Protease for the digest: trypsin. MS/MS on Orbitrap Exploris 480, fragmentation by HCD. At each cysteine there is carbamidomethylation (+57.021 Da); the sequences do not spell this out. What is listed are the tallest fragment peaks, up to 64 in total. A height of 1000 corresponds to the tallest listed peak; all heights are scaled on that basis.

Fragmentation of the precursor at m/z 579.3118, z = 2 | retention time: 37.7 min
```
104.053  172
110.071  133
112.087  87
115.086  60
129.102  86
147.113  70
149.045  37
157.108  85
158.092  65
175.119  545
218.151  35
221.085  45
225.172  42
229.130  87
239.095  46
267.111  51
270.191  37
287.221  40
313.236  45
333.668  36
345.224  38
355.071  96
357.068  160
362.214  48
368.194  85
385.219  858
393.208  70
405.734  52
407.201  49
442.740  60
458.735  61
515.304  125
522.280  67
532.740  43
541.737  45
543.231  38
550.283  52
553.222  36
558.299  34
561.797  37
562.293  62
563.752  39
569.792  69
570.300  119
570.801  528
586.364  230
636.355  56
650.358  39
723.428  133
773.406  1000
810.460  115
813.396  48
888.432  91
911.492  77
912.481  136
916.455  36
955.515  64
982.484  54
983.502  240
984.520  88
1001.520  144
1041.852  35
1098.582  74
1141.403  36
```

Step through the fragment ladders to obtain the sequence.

From precursor m/z 579.3118 and charge 2+, the neutral mass comes to 1156.609 Da.

y ions: C-terminus first, starting mass water plus a proton (19.018):
y1 175.119: +156.101 = R
y3 345.224: +170.105 = a mass that would fit A + V, or G + L/I
y 636.355: +291.131 = a mass that would fit Q + Y
y 773.406: +137.051 = H
y 888.432: +115.026 = D
y 1001.520: +113.088 = L/I
Final y -> MH+: 156.10 = R

Start at 1.007 (a proton) and follow the b series from the N-terminus:
b2 270.191: +269.184 = a mass that would fit L/I + R
b3 385.219: +115.028 = D
b4 522.280: +137.061 = H
b 813.396: +291.116 = a mass that would fit Q + Y
b 912.481: +99.085 = V
b 983.502: +71.021 = A
From: last b ion; to: whole peptide (MH+ - H2O); difference: 156.10 = R

Together the steps give RLDH<291.116>VAR, with each open stretch written as its mass. L = Leu or Ile.

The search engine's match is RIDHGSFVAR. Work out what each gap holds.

- GSF: calculated 291.122, observed 291.116
Total: 1156.610 Da calculated, 1156.609 Da from the precursor.

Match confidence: very high
Peak annotations: 175.119 is y(1), 345.224 is y(3), 636.355 is y(6), 773.406 is y(7), 888.432 is y(8), 1001.520 is y(9), 270.191 is b(2), 385.219 is b(3), 522.280 is b(4), 333.668 is b(6)(2+), 813.396 is b(7), 407.201 is b(7)(2+), 912.481 is b(8), 983.502 is b(9), 157.108 is y(1)-H2O, 158.092 is y(1)-NH3, 229.130 is y(2)-NH3, 562.293 is y(5)-NH3, 368.194 is b(3)-NH3, 955.515 is a(9), 570.300 is parent-H2O(2+), 570.801 is parent-NH3(2+), 110.071 is immonium H, 112.087 is immonium R-NH3